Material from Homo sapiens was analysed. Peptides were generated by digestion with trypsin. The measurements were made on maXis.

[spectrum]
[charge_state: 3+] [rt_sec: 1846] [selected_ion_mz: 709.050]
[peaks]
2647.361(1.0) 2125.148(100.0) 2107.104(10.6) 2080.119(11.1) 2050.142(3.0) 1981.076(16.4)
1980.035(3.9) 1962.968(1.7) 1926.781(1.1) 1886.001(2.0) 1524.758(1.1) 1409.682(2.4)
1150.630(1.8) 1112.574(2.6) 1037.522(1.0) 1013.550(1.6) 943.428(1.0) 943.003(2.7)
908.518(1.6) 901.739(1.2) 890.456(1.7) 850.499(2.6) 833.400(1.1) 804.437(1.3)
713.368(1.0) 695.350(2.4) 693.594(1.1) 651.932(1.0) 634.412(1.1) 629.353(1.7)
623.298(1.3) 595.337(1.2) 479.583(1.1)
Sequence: [+57.0215]-SPYIDKITHYNYLILSK
Confidence in the match: long shot, 35%
Close rivals: none of these (likely, 65%)
Observed mass: 2124.128 Da
Identified fragments: 1981.076 = y16, 850.499 = y7, 1112.574 = b9, 695.350 = b11^2+, 1150.630 = y9, 1013.550 = y8, 804.437 = y13^2+